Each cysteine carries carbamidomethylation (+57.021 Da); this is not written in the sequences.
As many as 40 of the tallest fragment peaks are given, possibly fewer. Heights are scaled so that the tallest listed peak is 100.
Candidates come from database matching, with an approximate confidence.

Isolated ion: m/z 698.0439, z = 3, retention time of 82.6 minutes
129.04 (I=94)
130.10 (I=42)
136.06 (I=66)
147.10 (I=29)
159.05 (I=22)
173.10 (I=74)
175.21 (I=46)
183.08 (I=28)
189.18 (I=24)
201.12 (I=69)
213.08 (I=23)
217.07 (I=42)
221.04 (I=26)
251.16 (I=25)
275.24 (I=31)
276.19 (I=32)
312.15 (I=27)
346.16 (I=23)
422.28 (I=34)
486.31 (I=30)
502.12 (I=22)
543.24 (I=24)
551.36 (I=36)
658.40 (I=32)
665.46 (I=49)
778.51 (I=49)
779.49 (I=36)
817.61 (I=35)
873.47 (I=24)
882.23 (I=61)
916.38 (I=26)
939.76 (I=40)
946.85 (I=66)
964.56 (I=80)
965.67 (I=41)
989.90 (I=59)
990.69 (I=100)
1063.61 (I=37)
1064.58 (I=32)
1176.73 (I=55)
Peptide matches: {"LSEEAEEKLVSVINEFKK": 0.99}
Modified residues: none | Elemental formula: C93H154N22O32 | Calculated monoisotopic mass: 2091.1100 Da | Matched intensity: 63% | Protein: ATP synthase subunit alpha (atpA, A0R202) | Residues: 492-509
Peak assignments:
129.04 (I=94) <y1-H2O>
130.10 (I=42) <?>
136.06 (I=66) <?>
147.10 (I=29) <y1>
159.05 (I=22) <?>
173.10 (I=74) <a2>
175.21 (I=46) <?>
183.08 (I=28) <b2-H2O>
189.18 (I=24) <?>
201.12 (I=69) <b2>
213.08 (I=23) <?>
217.07 (I=42) <?>
221.04 (I=26) <?>
251.16 (I=25) <?>
275.24 (I=31) <y2>
276.19 (I=32) <y4++>
312.15 (I=27) <b3-H2O>
346.16 (I=23) <?>
422.28 (I=34) <y3>
486.31 (I=30) <?>
502.12 (I=22) <?>
543.24 (I=24) <?>
551.36 (I=36) <y4>
658.40 (I=32) <?>
665.46 (I=49) <y5>
778.51 (I=49) <y6>
779.49 (I=36) <?>
817.61 (I=35) <y14++>
873.47 (I=24) <y15-NH3++ or y15-H2O++>
882.23 (I=61) <y15++>
916.38 (I=26) <b8>
939.76 (I=40) <?>
946.85 (I=66) <y16++>
964.56 (I=80) <y8>
965.67 (I=41) <y8 13C>
989.90 (I=59) <y17++>
990.69 (I=100) <?>
1063.61 (I=37) <y9>
1064.58 (I=32) <y9 13C>
1176.73 (I=55) <y10>

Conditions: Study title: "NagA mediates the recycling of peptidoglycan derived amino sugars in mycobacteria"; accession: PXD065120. The sample is from Mycolicibacterium smegmatis. Whole-cell proteomics of Mycobacterium smegmatis wild type and a nagA deletion mutant grown in 7H9 medium to mid-exponential phase. The study asks how loss of the GlcNAc-6-P deacetylase NagA changes cell wall related protein abundance. Sample details: material: whole cells; medium: Middlebrook 7H9; time: mid-exponential phase (OD600 0.8); genotype: wild type. Digest: trypsin. Mass spectrometer: Orbitrap Fusion. Fragment m/z values are accurate only to about 0.5.